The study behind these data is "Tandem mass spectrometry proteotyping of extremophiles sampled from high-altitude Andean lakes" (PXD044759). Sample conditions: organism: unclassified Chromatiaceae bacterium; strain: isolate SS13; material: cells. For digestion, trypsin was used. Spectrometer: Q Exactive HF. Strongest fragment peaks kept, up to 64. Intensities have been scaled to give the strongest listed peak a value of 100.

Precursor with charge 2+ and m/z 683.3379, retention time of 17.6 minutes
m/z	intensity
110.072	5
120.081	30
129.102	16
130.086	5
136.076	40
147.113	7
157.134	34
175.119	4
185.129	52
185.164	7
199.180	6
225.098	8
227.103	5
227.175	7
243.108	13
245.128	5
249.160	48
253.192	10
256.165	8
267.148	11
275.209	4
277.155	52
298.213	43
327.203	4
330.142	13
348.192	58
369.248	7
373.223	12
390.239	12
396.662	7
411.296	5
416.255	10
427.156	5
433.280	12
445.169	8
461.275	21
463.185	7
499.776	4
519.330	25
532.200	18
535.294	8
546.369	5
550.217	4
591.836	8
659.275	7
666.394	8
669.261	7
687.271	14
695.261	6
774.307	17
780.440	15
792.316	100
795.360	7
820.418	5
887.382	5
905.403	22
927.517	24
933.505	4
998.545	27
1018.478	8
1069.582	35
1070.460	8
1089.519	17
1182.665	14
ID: YLALLPYSDSHS
Estimated probability: 99%
Calculated monoisotopic mass: 1364.6612 Da; Error: +0.0 ppm; Intensity explained: 51%; Bond coverage: 9 of 11; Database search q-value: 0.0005; Measured neutral mass: 1364.661 Da; Order taken from the database: Y1-L2, H11-S12
Fragment ions:
110.072	5	H immonium
120.081	30	none
129.102	16	none
130.086	5	none
136.076	40	Y immonium
147.113	7	none
157.134	34	none
175.119	4	none
185.129	52	none
185.164	7	none
199.180	6	internal-LL-CO
225.098	8	y2-H2O
227.103	5	none
227.175	7	internal-LL
243.108	13	y2
245.128	5	none
249.160	48	a2
253.192	10	none
256.165	8	none
267.148	11	none
275.209	4	none
277.155	52	b2
298.213	43	none
327.203	4	none
330.142	13	y3
348.192	58	b3
369.248	7	none
373.223	12	none
390.239	12	none
396.662	7	y7(2+)
411.296	5	internal-LALL
416.255	10	none
427.156	5	y4-H2O
433.280	12	a4
445.169	8	y4
461.275	21	b4
463.185	7	internal-PYSD
499.776	4	none
519.330	25	none
532.200	18	y5
535.294	8	none
546.369	5	none
550.217	4	internal-PYSDS
591.836	8	none
659.275	7	none
666.394	8	none
669.261	7	none
687.271	14	internal-PYSDSH
695.261	6	y6
774.307	17	y7-H2O
780.440	15	none
792.316	100	y7
795.360	7	none
820.418	5	none
887.382	5	y8-H2O
905.403	22	y8
927.517	24	none
933.505	4	none
998.545	27	none
1018.478	8	y9
1069.582	35	none
1070.460	8	none
1089.519	17	y10
1182.665	14	none
Further peaks fit a co-eluting peptide: ALLAAFNFPFKK/2 at m/z 683.90, with y1 = 147.113, b2 = 185.129, y2 = 275.209, b3 = 298.213, b4 = 369.248, y4 = 519.330, y5 = 666.394, y6 = 780.440, y8 = 998.545, y9 = 1069.582, y10 = 1182.665